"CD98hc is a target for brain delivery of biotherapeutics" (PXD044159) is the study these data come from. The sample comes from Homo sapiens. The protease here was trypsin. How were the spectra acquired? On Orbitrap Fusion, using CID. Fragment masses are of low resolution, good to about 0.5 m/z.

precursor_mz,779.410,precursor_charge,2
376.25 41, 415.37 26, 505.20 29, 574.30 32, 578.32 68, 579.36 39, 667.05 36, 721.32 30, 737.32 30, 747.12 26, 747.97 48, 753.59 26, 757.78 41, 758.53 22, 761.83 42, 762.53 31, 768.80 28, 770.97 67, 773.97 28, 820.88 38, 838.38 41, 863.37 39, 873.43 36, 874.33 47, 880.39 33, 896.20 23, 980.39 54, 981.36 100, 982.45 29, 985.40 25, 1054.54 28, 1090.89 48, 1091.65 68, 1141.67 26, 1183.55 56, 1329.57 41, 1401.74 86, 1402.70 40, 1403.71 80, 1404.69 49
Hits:
  [TMT6plex]-GQYTWDMAK[TMT6plex]	0.35
Precursor neutral mass: 1556.805 Da
Peak labels:
ion	m/z
y1	376.25
y6	980.39
b2	415.37
y3 or b3	578.32